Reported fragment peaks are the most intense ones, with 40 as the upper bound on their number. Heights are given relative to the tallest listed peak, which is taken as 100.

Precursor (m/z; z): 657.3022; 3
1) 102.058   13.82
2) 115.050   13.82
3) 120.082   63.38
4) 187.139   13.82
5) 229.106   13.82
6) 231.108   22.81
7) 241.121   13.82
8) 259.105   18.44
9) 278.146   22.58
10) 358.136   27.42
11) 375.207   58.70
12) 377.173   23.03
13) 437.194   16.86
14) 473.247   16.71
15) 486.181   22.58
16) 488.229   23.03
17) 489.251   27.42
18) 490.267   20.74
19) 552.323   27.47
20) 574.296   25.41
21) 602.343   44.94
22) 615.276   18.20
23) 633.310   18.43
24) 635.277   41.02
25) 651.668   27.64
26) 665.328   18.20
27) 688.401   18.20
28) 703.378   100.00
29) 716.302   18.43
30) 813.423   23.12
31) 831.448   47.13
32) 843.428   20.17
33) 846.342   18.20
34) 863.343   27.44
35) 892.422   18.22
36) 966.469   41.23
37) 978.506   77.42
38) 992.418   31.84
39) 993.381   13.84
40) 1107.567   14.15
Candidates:
* DGGQQFTEEFQTLNPMK: 99%
Modifications: none | Monoisotopic mass: 1968.8887 Da | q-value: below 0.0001 | Residues the ladder does not order: D1-Q4, Q5-E8, P15-K17
Fragment assignments: 115.050 (internal GG), 120.082 (imm. F), 358.136 (b4), 375.207 (y3), 489.251 (y4), 490.267 (internal FQTL), 602.343 (y5), 703.378 (y6), 716.302 (b7-H2O), 813.423 (y7-H2O), 831.448 (y7), 846.342 (b8-NH3), 863.343 (b8), 978.506 (y8), 1107.567 (y9)

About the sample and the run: The digesting enzyme was trypsin.